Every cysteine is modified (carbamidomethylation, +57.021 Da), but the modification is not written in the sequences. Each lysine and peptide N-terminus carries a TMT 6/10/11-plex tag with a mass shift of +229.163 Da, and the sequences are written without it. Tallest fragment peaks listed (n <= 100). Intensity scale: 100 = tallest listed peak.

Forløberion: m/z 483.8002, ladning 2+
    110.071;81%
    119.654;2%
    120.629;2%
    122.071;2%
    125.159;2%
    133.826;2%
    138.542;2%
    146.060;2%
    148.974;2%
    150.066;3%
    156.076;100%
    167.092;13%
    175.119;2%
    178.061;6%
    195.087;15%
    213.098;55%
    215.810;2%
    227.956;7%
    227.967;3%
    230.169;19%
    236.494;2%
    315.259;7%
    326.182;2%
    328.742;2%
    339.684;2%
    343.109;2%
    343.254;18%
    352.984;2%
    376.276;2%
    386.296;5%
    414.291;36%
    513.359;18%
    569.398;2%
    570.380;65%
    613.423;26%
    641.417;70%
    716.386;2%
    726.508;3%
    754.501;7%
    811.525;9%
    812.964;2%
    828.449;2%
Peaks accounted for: Imm-H 110.071, y1 156.076, y2-H2O 195.087, y2 213.098, cleaved tag 230.169, a1 315.259, y3 326.182, b1 343.254, a2 386.296, b2 414.291, b3 513.359, b4 570.380, a5 613.423, b5 641.417, a6 726.508, b6 754.501, b7 811.525
Peptide candidates:
* LAVGAIGH: 0.99
Modified residues: only the fixed ones
Chemical formula: C41[13C]4H76N11[15N]O11
Calculated monoisotopic mass: 965.5861 Da
Precursor error: -0.3 ppm
Share of listed intensity explained: 89%
Bond coverage: 7 of 7
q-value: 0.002
Source protein: AT02348p (UQCR-C2, Q9VV75)
Neutral mass: 965.586 Da
Specificity: one end was not made by the enzyme

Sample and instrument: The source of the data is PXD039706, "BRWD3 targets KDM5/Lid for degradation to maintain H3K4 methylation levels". In terms of species, the sample is from Drosophila melanogaster. Sample details: material: embryos; time: 18-24 h after egg laying; extract: anti-HA immunoprecipitation; mixed conditions: BRWD3-HA IP and Oregon-R control IP, 3 replicates each. The proteins underwent trypsin digestion. Which instrument and fragmentation? Orbitrap Fusion and HCD.